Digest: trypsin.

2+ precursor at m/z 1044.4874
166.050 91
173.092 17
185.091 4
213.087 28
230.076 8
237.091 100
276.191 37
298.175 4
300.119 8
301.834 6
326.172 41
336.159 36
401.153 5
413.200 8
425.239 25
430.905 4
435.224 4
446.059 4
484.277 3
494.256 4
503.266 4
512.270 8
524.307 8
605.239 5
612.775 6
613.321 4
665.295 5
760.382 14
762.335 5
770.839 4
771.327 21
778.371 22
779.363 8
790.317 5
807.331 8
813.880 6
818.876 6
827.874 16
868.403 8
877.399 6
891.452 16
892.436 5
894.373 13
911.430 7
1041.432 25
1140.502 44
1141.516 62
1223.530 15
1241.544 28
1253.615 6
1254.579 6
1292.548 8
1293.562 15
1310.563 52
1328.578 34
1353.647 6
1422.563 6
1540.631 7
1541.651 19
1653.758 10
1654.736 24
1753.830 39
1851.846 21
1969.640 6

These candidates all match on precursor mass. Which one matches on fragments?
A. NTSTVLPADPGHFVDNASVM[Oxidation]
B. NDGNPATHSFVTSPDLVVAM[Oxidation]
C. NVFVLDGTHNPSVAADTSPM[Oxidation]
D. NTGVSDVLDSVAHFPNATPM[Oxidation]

Answer B: NDGNPATHSFVTSPDLVVAM[Oxidation].

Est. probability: 0.99
Peak annotations:
173.09 → y2-CH4SO
230.08 → b2
237.09 → y2
300.12 → SPD internal
326.17 → PDL internal
336.16 → y3
413.20 → SPDL internal
425.24 → PDLV internal
435.22 → y4
524.31 → PDLVV internal
612.78 → b12-NH3^2
760.38 → y7
762.34 → b15-NH3^2
770.84 → b15^2
790.32 → b8-NH3
807.33 → b8
818.88 → b16-NH3^2
868.40 → b17-NH3^2
892.44 → y17-H2O^2
894.37 → b9
1041.43 → b10
1140.50 → b11
1223.53 → b12-H2O
1241.54 → b12
1310.56 → b13-H2O
1328.58 → b13
1653.76 → b16